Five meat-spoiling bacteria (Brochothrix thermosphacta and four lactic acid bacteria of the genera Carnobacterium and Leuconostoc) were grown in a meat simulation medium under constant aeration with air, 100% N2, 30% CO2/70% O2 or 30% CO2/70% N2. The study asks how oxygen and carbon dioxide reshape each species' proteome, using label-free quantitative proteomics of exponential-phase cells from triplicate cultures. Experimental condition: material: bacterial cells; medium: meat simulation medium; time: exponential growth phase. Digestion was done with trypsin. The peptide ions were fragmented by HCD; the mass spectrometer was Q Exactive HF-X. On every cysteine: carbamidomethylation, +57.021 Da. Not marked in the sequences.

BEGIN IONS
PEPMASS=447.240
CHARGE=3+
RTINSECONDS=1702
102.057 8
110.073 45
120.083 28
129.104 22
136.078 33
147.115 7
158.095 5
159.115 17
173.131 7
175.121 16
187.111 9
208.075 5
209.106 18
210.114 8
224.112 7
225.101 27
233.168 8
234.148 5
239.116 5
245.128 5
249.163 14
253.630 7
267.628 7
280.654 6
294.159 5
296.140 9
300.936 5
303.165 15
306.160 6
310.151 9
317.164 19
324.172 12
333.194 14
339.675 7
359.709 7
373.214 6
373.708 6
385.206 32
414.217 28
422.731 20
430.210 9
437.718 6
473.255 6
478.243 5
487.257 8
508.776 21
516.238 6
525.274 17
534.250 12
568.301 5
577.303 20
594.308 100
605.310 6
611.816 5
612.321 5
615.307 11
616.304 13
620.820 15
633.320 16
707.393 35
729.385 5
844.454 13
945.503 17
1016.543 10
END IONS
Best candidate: VSHATHLFNASR
Reliability: 0.99
PTMs: none | Calculated monoisotopic mass: 1338.6793 Da | Cleavages seen: 9 of 11 | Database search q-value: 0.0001 | Taxon: Brochothrix thermosphacta | Order not shown by the fragments: F8-N9, A10-S11
Fragment matches: immonium H 110.073, immonium F 120.083, y1-NH3 158.095, a2 159.115, y1 175.121, b2 187.111, internal HA 209.106, internal SH 225.101, internal TH 239.116, y2-NH3 245.128, internal SHA 296.140, b3-H2O 306.160, b6(2+) 317.164, b3 324.172, y3 333.194, b7(2+) 373.708, y10(3+) 385.206, y7-NH3(2+) 414.217, y7(2+) 422.731, y4-NH3 430.210, y8(2+) 473.255, b5-H2O 478.243, y9(2+) 508.776, y10-H2O(2+) 568.301, y10(2+) 577.303, y5 594.308, y11-H2O(2+) 611.816, y11-H2O(2+) iso1 612.321, b6-H2O 615.307, y11(2+) 620.820, b6 633.320, y6 707.393, y7 844.454, y8 945.503, y9 1016.543